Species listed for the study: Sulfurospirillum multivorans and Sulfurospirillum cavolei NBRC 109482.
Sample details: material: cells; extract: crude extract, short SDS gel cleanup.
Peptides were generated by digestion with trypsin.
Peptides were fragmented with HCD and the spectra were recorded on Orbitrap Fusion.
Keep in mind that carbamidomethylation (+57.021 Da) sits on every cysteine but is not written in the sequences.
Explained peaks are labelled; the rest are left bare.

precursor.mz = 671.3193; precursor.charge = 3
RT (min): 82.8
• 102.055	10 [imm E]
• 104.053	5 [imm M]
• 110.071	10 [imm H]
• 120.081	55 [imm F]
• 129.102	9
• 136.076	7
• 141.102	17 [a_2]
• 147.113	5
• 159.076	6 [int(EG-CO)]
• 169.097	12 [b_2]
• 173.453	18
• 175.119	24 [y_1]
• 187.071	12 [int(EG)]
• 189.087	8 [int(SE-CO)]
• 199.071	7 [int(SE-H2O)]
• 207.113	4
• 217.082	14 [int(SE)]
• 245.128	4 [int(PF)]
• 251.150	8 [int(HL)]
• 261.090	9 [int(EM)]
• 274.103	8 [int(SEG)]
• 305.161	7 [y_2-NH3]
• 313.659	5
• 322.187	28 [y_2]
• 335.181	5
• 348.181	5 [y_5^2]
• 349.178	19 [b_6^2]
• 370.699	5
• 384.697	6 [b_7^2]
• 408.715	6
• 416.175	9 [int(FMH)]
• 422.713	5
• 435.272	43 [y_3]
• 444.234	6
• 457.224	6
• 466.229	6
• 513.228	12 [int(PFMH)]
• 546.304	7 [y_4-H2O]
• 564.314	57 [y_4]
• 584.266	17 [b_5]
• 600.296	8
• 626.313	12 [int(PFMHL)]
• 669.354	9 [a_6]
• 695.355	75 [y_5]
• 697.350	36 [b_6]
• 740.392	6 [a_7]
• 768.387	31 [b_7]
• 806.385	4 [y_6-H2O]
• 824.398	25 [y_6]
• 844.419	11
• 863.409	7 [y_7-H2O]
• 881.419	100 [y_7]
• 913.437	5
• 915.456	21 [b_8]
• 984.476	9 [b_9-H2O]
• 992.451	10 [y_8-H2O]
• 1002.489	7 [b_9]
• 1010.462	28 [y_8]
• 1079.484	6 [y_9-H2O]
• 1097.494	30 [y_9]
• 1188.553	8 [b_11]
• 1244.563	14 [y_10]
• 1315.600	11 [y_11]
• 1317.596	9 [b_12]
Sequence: APFMHLAFSEGEMELFR
Posterior probability: 99%
Precursor error: +1.4 ppm; Explained intensity: 89%; Precursor neutral mass: 2010.936 Da; Residues the ladder does not order: A1-P2, F3-H5